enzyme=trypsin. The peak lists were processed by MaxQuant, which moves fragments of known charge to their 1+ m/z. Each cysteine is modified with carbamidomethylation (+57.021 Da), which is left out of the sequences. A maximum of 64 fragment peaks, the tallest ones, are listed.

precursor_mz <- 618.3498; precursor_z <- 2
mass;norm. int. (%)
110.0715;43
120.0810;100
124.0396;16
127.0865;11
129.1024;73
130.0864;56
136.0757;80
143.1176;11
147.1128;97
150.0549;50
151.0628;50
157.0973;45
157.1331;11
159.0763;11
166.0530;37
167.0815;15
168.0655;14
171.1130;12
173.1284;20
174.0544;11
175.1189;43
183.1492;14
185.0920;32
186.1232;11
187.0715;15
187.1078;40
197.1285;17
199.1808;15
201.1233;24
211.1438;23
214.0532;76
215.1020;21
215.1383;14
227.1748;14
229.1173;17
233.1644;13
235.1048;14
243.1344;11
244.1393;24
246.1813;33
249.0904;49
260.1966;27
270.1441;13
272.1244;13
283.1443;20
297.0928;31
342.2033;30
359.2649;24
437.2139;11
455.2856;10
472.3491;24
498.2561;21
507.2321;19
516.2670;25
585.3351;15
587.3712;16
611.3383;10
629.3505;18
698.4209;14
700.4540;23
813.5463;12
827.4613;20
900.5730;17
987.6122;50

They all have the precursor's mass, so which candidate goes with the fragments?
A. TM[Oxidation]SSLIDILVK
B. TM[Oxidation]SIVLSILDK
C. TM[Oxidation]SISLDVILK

A, which is TM[Oxidation]SSLIDILVK. For the b and y ions, the match counts are 10 for A, 4 for B and 8 for C.

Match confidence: near certain, 99%
Matched peaks:
| m/z | ion |
|---|---|
| 147.1128 | y(1) |
| 246.1813 | y(2) |
| 359.2649 | y(3) |
| 472.3491 | y(4) |
| 587.3712 | y(5) |
| 700.4540 | y(6) |
| 813.5463 | y(7) |
| 900.5730 | y(8) |
| 987.6122 | y(9) |
| 249.0904 | b(2) |
| 129.1024 | y(1)-H2O |
| 130.0864 | y(1)-NH3 |
| 185.0920 | b(2)-CH4SO |
| 272.1244 | b(3)-CH4SO |
| 342.2033 | LID internal |
| 455.2856 | LIDI internal |